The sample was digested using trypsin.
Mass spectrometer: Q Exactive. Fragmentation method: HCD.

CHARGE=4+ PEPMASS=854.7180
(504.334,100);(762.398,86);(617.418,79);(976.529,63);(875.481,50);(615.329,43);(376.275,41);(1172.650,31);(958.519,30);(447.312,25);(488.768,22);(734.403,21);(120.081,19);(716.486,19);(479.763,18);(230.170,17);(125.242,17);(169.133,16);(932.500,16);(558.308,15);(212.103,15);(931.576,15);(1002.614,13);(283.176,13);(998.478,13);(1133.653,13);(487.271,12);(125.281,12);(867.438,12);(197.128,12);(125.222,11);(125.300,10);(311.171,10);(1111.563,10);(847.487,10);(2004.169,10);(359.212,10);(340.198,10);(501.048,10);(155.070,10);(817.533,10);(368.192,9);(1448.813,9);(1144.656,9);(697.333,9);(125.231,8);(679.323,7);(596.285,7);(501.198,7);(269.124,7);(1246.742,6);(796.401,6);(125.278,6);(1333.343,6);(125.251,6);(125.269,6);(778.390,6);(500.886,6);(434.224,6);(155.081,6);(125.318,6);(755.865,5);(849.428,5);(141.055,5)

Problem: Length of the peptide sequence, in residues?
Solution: Length: 30 residues.

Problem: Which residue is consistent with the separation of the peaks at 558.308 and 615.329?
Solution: Gap: 57.021 | Match: glycine (G) | Residue mass: 57.021

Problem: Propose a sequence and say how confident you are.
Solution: [TMT6plex]-EQAGFITPVPGGVGPMTVAMLMANTVLGAK[TMT6plex] (secure, 99%)

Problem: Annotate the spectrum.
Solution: F immonium 120.081 | int(PG) 155.081 | int(PV-CO) 169.133 | int(PV) 197.128 | int(PGG) 212.103 | cleaved tag 230.170 | int(VPGG) 311.171 | b1 359.212 | int(PGGVG) 368.192 | y1 376.275 | y2 447.312 | b2 487.271 | y3 504.334 | b3 558.308 | b4 615.329 | y4 617.418 | y5 716.486 | a5 734.403 | b5 762.398 | y6 817.533 | a6 847.487 | b6 875.481 | y7 931.576 | b7-H2O 958.519 | b7 976.529 | y8 1002.614 | y9 1133.653 | a9 1144.656 | b9 1172.650 | y10 1246.742 | y12 1448.813

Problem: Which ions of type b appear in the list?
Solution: b1, b2, b3, b4, b5, b6, b7 and b9.

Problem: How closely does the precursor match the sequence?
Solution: Taking 854.7194 as the calculated m/z, the error equals -1.6 ppm.

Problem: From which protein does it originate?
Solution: C-1-tetrahydrofolate synthase, cytoplasmic (mthfd1b, A0A8C5A140), residues 262 to 291.